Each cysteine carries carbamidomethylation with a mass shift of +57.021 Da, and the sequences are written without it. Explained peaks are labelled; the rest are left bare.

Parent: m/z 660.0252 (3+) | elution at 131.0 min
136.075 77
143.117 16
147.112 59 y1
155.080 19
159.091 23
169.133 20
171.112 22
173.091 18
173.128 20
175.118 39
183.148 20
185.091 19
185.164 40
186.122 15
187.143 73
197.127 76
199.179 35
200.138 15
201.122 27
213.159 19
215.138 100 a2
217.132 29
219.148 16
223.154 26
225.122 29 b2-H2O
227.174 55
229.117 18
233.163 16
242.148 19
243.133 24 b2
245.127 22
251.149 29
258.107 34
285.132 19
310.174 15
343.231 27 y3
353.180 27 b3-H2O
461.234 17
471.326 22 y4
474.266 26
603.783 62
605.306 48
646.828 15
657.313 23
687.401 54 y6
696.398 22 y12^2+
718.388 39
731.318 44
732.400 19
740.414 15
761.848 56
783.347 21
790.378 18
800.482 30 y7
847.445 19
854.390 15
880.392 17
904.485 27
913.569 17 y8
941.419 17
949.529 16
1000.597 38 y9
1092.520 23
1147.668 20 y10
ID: EIQESPFFSLITDKPVK
Assignment confidence: 0.99
Theoretical neutral mass: 1977.0459 Da | Mass error: +4.0 ppm | Share of listed intensity explained: 25% | Protein: Uncharacterized LOC115594137 (si:dkey-250d21.1, A0A671VPK0) | Organism: Sparus aurata | Observed mass: 1977.054 Da

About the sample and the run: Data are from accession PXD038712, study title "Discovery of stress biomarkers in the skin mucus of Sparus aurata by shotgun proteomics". This one is from Sparus aurata. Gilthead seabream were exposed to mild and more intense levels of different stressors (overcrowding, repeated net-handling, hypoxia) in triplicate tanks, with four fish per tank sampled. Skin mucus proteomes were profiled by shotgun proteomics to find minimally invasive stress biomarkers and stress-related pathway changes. Sample conditions: material: skin mucus; treatment: hypoxia. The proteins were cleaved with trypsin. Spectra from Q Exactive.